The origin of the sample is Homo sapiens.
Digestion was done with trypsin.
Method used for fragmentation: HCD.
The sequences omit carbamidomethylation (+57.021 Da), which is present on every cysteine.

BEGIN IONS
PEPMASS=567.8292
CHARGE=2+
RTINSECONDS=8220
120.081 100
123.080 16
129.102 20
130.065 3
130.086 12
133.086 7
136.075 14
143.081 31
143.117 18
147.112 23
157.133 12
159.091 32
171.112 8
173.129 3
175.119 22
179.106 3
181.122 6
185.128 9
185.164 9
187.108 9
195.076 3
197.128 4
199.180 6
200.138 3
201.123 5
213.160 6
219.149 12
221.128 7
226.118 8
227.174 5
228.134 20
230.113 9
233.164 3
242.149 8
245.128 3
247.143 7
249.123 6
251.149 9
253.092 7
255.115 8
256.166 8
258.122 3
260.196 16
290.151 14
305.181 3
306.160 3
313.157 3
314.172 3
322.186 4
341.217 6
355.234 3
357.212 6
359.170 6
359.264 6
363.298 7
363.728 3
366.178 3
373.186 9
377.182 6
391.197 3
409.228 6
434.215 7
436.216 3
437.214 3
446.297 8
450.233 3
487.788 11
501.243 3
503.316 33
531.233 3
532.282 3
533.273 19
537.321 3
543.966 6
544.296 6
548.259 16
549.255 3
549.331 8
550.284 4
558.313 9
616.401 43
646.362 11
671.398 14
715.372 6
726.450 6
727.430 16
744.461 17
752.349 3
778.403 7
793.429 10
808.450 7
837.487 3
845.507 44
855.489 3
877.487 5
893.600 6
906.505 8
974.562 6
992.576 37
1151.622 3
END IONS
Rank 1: [Carbamyl]-VFTQLGSVLK
How sure: 99%
Runners-up: none
PTMs: carbamylation on the N-terminus
Precursor mass error: -0.5 ppm
Matched intensity: 55%
Bonds covered: 9 of 9
Protein match: Protein arginine methyltransferase NDUFAF7, mitochondrial (NDUFAF7, Q7L592)
Residues: 137-146
Species: Homo sapiens
Neutral mass: 1133.644 Da
Peak assignments: [(120.08, "Imm-F"), (129.10, "y1-H2O"), (130.09, "y1-NH3"), (143.08, "b1"), (143.12, "LG-CO internal"), (147.11, "y1"), (171.11, "LG internal"), (185.16, "VL-CO internal"), (187.11, "SV internal"), (213.16, "VL internal"), (221.13, "FT-CO internal"), (230.11, "TQ internal"), (242.15, "QL internal"), (249.12, "FT internal"), (260.20, "y2"), (290.15, "b2"), (357.21, "LGSV internal"), (359.17, "FTQ-H2O internal"), (359.26, "y3"), (363.73, "y7-H2O++"), (373.19, "b3-H2O"), (377.18, "FTQ internal"), (391.20, "b3"), (446.30, "y4"), (487.79, "y9-H2O++"), (501.24, "b4-H2O"), (503.32, "y5"), (616.40, "y6"), (726.45, "y7-H2O"), (727.43, "y7-NH3"), (744.46, "y7"), (845.51, "y8"), (974.56, "y9-H2O"), (992.58, "y9")]